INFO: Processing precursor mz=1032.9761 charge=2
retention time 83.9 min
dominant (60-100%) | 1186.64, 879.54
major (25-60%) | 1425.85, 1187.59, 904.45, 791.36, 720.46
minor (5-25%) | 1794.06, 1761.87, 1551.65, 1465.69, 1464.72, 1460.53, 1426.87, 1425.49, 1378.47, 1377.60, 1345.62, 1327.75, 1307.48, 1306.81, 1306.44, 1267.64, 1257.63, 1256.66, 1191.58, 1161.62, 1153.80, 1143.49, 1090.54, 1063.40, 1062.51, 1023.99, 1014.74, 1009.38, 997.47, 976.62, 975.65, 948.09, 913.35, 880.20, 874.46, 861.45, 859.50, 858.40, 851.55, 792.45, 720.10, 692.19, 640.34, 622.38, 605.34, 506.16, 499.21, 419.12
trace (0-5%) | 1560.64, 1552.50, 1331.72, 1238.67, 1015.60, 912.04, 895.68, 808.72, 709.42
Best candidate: IEGTLSSADESALADVSDER (secure)
PTMs: none | Formula: C83H137N23O38 | Monoisotopic mass: 2063.9495 Da | Mass error: -5.7 ppm | Intensity explained: 43% | Backbone bonds with an ion: 15 of 19 | From protein: WW domain-containing protein (AB1Y20_023144, A0AB34JDW2) | Residues: 253-272 | Observed mass: 2063.938 Da | Order not fixed by the main ion series: I1-E2, G3-L5, E19-R20
Peaks accounted for:
419.12 y3
506.16 y4
605.34 y5
720.46 y6
791.36 y7
792.45 y7 isotope
874.46 b9
904.45 y8
912.04 y18++
975.65 y9
1023.99 p-H2O++
1062.51 y10
1063.40 y10 isotope
1090.54 b11
1143.49 b12-H2O
1161.62 b12
1191.58 y11
1256.66 b13-H2O
1306.44 y12
1327.75 b14-H2O
1345.62 b14
1377.60 y13
1378.47 y13 isotope
1460.53 b15
1464.72 y14
1465.69 y14 isotope
1551.65 y15
1552.50 y15 isotope
1761.87 b18

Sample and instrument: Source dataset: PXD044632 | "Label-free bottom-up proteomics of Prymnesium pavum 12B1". Material from Prymnesium parvum was analysed. Bottom-up label-free proteomics of the haptophyte alga Prymnesium parvum strain 12B1, aimed at finding tryptic peptides that confirm expression of the putative giant PKZILLA polyketide synthase proteins. One cell pellet was digested and injected three times as technical replicates. The sample: strain: 12B1; material: lyophilized cell pellet; extract: tryptic peptides (urea/SDS lysate). Digestion protease: trypsin. Run on Orbitrap Fusion, fragmented with CID. MS2 resolution: low (0.5 m/z tolerance).